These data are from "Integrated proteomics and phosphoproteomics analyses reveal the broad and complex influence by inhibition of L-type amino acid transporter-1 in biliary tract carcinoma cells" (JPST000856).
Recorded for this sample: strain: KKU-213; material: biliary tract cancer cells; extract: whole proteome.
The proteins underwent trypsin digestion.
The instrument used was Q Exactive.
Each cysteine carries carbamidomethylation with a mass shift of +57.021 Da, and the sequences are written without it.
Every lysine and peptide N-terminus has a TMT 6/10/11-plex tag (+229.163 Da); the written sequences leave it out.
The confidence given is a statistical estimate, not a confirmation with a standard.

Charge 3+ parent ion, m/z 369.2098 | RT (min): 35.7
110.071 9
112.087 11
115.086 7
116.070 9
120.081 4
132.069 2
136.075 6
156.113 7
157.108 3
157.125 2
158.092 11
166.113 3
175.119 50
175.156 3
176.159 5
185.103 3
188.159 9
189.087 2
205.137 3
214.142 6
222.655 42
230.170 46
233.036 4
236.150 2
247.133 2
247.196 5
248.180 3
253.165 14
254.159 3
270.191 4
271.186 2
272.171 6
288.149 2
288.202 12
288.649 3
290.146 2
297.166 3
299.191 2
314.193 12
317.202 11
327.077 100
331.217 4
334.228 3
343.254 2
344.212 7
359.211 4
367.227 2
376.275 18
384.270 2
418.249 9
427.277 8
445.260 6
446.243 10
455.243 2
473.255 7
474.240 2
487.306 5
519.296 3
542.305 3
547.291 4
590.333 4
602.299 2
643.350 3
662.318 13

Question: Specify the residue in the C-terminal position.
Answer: R (arginine).

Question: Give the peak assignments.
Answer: 112.087 (imm(R-NH3)); 157.108 (y1-H2O); 158.092 (y1-NH3); 166.113 (y2^2); 175.119 (y1); 214.142 (y3-NH3^2); 222.655 (y3^2); 230.170 (cleaved tag); 314.193 (y2-NH3); 317.202 (b1); 331.217 (y2); 418.249 (a2); 427.277 (y3-NH3); 446.243 (b2); 519.296 (a3); 542.305 (y4-NH3); 547.291 (b3); 643.350 (y5-NH3); 662.318 (b4)

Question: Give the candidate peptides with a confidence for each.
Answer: SETDLRR, 0.98